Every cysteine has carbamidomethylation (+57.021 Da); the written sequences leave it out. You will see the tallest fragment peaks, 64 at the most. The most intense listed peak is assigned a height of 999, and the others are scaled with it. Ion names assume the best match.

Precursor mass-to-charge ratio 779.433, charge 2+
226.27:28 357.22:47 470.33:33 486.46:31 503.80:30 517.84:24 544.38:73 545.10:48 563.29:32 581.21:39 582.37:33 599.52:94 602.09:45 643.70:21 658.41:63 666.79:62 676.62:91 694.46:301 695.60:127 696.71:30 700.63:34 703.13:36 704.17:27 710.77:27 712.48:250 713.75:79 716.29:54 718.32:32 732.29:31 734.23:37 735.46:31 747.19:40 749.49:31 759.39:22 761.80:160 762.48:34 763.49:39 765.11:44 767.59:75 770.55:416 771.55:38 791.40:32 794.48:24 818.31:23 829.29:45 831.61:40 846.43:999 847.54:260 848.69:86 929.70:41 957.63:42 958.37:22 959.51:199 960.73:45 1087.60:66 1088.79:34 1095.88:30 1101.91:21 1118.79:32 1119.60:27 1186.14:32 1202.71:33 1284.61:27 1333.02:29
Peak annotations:
749.49	y7
846.43	y8
959.51	y9
1087.60	y10
544.38	y10^2
1202.71	y11
658.41	y12^2
599.52	b5
712.48	b6
1119.60	b11
563.29	y5-H2O
732.29	y7-NH3
694.46	b6-H2O
791.40	b7-H2O
770.55	parent-H2O^2
695.60	b6-H2O+i
847.54	y8+i
1088.79	y10+i
Best candidate: ELLDKLPPAAAYEK
Confidence in the match: 0.99
PTMs: none
Chemical formula: C72H116N16O22
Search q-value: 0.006
Observed mass: 1556.851 Da

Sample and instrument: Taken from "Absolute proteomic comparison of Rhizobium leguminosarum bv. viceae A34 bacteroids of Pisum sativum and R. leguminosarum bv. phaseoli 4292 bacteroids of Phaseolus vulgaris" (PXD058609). Sample details: material: root nodule bacteroids. Proteins were cut into peptides with trypsin. The spectra come from LTQ Orbitrap, and fragmentation was by CID. Fragments were measured at unit resolution, so match them within 0.5 m/z.